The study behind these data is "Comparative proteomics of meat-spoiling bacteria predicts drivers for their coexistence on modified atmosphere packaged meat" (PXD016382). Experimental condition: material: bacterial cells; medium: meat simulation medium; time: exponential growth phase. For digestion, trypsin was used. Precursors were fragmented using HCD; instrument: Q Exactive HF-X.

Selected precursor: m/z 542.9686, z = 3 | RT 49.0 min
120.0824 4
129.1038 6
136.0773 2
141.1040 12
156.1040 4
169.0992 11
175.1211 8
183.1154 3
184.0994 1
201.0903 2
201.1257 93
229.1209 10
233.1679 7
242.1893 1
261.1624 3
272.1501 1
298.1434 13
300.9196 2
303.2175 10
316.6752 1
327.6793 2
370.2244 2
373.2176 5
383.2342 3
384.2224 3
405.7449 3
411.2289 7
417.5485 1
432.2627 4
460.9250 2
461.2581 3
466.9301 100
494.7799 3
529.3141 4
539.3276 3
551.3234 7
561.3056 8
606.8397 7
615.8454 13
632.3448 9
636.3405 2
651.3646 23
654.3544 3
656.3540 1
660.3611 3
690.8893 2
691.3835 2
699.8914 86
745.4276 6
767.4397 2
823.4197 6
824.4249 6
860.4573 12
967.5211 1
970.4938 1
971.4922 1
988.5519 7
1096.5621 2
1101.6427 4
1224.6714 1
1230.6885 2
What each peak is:
* 141.1040 = internal PA-28
* 169.0992 = internal PA
* 175.1211 = y1
* 201.0903 = internal AE
* 201.1257 = a2
* 229.1209 = b2
* 242.1893 = internal LK
* 272.1501 = y4-18^2+
* 298.1434 = internal PAE
* 303.2175 = y2
* 316.6752 = y5^2+
* 373.2176 = y6^2+
* 384.2224 = b7^2+
* 411.2289 = internal IPAE
* 432.2627 = y3
* 466.9301 = y12^3+
* 494.7799 = y8^2+
* 539.3276 = internal PAELK
* 551.3234 = y9^2+
* 561.3056 = y4
* 606.8397 = y10-18^2+
* 615.8454 = y10^2+
* 632.3448 = y5
* 651.3646 = y11^2+
* 654.3544 = internal PAELKD
* 690.8893 = y12-18^2+
* 691.3835 = y12-17^2+
* 699.8914 = y12^2+
* 745.4276 = y6
* 767.4397 = b7
* 860.4573 = y7
* 988.5519 = y8
* 1101.6427 = y9
* 1230.6885 = y10
Proposed sequence: DIPAELKDLAEEKR - 0.99
Precursor mass error: +13.2 ppm; Matched intensity: 86%; Bond coverage: 12 of 13; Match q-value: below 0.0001; Order not shown by the fragments: D1-I2
Apparently also in the isolation window: IFYMSVAPR, 2+, precursor 542.29. Ions: b2 261.1624, y5 529.3141, y6 660.3611, y7 823.4197, y8 970.4938